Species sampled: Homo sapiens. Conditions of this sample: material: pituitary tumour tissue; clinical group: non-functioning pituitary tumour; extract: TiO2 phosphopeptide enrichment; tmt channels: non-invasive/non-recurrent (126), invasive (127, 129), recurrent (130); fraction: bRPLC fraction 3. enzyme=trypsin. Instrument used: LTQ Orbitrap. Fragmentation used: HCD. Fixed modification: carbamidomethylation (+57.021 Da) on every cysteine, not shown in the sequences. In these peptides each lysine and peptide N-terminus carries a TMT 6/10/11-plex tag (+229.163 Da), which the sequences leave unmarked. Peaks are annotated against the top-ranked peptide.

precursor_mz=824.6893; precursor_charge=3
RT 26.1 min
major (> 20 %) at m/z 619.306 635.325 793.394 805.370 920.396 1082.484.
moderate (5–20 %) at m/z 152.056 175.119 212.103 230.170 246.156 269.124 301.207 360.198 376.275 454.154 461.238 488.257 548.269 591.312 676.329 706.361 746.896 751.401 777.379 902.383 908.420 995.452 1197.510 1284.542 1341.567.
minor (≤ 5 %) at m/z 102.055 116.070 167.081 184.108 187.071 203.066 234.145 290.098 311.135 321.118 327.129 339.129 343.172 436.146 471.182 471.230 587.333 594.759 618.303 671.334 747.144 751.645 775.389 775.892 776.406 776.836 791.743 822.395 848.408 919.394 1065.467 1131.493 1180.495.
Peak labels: y1 +R (175.12), y2 +A (246.16), y3 +N (360.20), y4 +Q (488.26), y5 +F (635.33), y6 +A (706.36), y7 +S (793.39), y8 +D (908.42), y9 +S (995.45), y10 +S (1082.48), y11 +D (1197.51), y12 +S (1284.54), y13 +G (1341.57), y15++ +PN (776.84), b1 +A (301.21), b2 +C (461.24), b3 +S (548.27), b4 +A (619.31), b5 +G (676.33), b6 +E (805.37), b7 +D (920.40), b9 +PN (1131.49), y3-NH3 (343.17), y4-NH3 (471.23), y5-NH3 (618.30), y7-H2O (775.39), y10-NH3 (1065.47), y11-NH3 (1180.50), b7-H2O (902.38), a4 (591.31), a6 (777.38), int PN-CO (184.11), int GE (187.07), int SD (203.07), int PN (212.10), int PNG (269.12), int SDS (290.10), int DPN (327.13), int PNGSD (471.18), immonium E (102.06), intact tag (230.17)
Best match: ACSAGEDPNGSDSSDSAFQNAR - very strong
Mods: only the fixed ones | Elemental formula: C94[13C]4H151N30[15N]O42S | Intensity explained: 85% | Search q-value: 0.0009 | From protein: Prickle-like protein 2 (PRICKLE2, Q7Z3G6) | Taxon: Homo sapiens | Residues the ladder does not order: P8-N9